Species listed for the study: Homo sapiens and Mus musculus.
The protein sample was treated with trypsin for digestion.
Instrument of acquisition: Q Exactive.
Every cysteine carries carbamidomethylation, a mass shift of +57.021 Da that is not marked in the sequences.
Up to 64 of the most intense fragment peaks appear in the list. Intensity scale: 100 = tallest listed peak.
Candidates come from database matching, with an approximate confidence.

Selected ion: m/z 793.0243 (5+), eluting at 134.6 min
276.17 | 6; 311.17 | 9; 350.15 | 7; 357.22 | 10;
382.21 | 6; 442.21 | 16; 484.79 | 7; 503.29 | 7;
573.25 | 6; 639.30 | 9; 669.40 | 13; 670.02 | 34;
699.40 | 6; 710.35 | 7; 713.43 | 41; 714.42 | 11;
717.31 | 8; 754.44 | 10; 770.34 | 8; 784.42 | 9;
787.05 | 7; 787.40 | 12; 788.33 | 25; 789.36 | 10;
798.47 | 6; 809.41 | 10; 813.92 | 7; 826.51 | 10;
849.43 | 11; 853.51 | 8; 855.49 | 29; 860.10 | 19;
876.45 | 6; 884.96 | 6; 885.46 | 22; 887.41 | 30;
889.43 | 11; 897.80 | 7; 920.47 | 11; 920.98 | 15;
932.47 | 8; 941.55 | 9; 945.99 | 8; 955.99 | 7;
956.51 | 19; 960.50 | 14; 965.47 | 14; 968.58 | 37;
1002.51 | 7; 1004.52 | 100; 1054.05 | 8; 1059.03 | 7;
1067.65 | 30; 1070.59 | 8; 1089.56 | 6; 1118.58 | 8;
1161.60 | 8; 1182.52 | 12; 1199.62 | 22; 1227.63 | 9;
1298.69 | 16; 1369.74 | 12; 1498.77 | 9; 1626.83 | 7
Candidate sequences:
* TLKIQDVGLVPMGGVMSGAVPAAAAQEAVEEDIPIAKER (confidence 0.99)
Formula: C172H290N46O56S2
Explained intensity: 61%
Bonds covered: 23 of 38
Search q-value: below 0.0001
Protein: Large ribosomal subunit protein bL12m (MRPL12, P52815)
Residues: 89-127
Order not fixed by the main ion series: T1-D6, P11-M16, S17-G18, P34-I35, A36-R39
Labelled peaks:
y4 503.29
y6 713.43
y6(2+) 357.22
y7 826.51
y8 941.55
y9 1070.59
y10 1199.62
y11 1298.69
y12 1369.74
y13 1498.77
y14 1626.83
y14(2+) 813.92
y15(2+) 849.43
y16(2+) 884.96
y17(2+) 920.47
y18(2+) 955.99
y19(2+) 1004.52
y19(3+) 670.02
y20(2+) 1054.05
y21(2+) 1089.56
y23(2+) 1161.60
y29(3+) 965.47
b6 699.40
b7 798.47
b8 855.49
b9 968.58
b9(2+) 484.79
b10 1067.65
y16-NH3(2+) 876.45
int(PAAA) 311.17
int(PAAAA) 382.21
int(PMGGV) 442.21
int(PMGGVM) 573.25
y17(2+)+i 920.98